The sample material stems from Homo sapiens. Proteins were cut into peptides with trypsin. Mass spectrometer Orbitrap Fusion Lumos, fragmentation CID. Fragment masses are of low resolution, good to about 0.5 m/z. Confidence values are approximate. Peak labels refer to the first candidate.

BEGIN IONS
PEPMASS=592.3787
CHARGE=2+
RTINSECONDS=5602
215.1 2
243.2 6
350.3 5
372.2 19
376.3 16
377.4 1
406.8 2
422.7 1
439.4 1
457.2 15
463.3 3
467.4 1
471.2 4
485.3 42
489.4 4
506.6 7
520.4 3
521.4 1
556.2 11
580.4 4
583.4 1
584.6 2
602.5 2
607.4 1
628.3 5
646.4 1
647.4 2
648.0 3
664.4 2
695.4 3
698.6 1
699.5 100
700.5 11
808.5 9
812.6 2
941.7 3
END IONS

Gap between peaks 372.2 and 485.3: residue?
The step is 113.1; leucine or isoleucine (L/I) has residue mass 113.1 and matches it.

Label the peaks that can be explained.
215.1 -> a2; 243.2 -> b2; 350.3 -> y4^2+; 372.2 -> b3; 376.3 -> y1; 377.4 -> y1 iso1; 406.8 -> y5^2+; 457.2 -> a4; 485.3 -> b4; 489.4 -> y2; 602.5 -> y3; 695.4 -> b6; 699.5 -> y4; 700.5 -> y4 iso1; 808.5 -> b7; 812.6 -> y5; 941.7 -> y6

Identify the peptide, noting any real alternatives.
LEEIPLIK(tmt) (very strong, 99%)